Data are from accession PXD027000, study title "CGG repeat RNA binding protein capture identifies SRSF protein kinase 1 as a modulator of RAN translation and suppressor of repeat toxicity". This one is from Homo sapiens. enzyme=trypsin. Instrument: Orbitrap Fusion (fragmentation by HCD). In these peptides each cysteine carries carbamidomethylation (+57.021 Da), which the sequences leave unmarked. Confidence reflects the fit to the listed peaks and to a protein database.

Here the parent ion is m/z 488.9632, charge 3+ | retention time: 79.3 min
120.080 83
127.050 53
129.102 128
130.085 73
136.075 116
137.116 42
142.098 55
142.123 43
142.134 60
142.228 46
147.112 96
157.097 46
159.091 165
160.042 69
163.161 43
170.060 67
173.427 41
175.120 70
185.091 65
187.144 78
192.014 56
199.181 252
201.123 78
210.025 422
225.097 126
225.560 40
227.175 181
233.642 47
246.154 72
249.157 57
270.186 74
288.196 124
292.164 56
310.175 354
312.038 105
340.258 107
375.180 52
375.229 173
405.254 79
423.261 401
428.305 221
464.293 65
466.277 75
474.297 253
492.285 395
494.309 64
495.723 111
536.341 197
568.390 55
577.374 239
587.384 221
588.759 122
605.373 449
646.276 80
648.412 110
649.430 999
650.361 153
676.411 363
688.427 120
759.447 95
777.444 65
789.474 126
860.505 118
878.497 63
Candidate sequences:
1. R(+6.02)LESIATTLVSHK(+4.03)	high, 99%
Formula: C57[13C]6H107[2H]4N19O20
Calculated mass: 1463.8705 Da
Error: -1.9 ppm
Bonds covered: 9 of 12
Taxon: Homo sapiens
Observed mass: 1463.868 Da
Stretches of unproven order: R1-E3, H12-K13
Ions assigned: y2+ (288.20); y3+ (375.23); y4+ (474.30); y5+ (587.38); y6+ (688.43); y7+ (789.47); y8+ (860.51); b3+ (405.25); b4+ (492.29); b5+ (605.37); b6+ (676.41); b7+ (777.44); b8+ (878.50); y2-H2O+ (270.19); b7-H2O+ (759.45); a4+ (464.29); a5+ (577.37); a6+ (648.41)